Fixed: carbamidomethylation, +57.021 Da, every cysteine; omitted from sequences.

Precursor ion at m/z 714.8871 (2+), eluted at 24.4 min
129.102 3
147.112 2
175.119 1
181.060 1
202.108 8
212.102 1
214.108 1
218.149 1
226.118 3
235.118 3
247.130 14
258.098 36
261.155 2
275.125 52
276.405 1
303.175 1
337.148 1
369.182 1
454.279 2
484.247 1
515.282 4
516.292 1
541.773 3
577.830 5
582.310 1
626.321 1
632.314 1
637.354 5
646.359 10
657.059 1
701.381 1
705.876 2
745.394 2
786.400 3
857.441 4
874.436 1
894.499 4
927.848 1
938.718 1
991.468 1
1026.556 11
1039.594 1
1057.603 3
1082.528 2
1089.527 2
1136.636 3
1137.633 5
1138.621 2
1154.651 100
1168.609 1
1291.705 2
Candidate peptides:
#1 HHPSIRPTLEGGK (99%)
Mods: none
Chemical formula: C62H101N21O18
Share of listed intensity explained: 67%
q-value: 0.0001
From protein: Electron transfer flavoprotein-ubiquinone oxidoreductase, mitochondrial (ETFDH, Q16134)
Residues: 345-357
Organism: Homo sapiens
Fragment matches: y1 147.112; y3 261.155; y7 701.381; y10 1057.603; y11 1154.651; y11^2+ 577.830; y12 1291.705; y12^2+ 646.359; b2 275.125; y1-H2O 129.102; y11-H2O 1136.636; y11-NH3 1137.633; y12-H2O^2+ 637.354; a2 247.130; parent-H2O^2+ 705.876; int HP 235.118; int PSIR 454.279

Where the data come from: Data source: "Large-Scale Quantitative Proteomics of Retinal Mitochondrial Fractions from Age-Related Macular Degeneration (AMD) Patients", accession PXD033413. Sample source (organism): Homo sapiens. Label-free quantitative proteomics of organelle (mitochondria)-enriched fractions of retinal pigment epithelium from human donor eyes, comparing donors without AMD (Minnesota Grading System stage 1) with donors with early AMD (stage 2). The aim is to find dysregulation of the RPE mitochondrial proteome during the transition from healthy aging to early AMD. Recorded for this sample: material: retinal pigment epithelium, organelle-enriched fraction; clinical group: early AMD (Minnesota Grading System stage 2). The enzyme used for digestion was trypsin. Recorded on Orbitrap Fusion Lumos.